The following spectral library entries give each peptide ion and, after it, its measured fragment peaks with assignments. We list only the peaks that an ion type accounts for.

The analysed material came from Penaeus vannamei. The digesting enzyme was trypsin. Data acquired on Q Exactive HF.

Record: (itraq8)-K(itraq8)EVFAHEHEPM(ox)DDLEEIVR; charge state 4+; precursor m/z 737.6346
110.0712;100 [imm(H)]
175.1187;43 [y1]
249.0977;20 [int HE-H2O]
267.1083;30 [int HE]
369.2567;31 [b1^2]
433.7770;34 [b2^2]
483.3104;18 [b3^2]
516.3112;17 [y4]
529.6330;49 [b8^3]
572.6458;68 [b9^3]
584.7930;20 [y10-CH4SO^2]
592.3643;38 [b5^2]
616.7921;45 [y10^2]
660.8950;19 [b6^2]
721.6288;27 [p-CH4SO^4]
721.8779;21 [p-CH4SO^4+i]
725.4131;67 [b7^2]
758.4385;32 [y6]
793.9381;22 [b8^2]
858.4655;37 [b9^2]
873.4652;21 [y7]
988.4929;23 [y8]
1168.5813;78 [y10-CH4SO]
1232.5796;34 [y10]
Confidence in the match: 85%
Alternative assignments: (itraq8)-K(itraq8)EVFAHEHEP(ox)MDDLEEIVR (10%)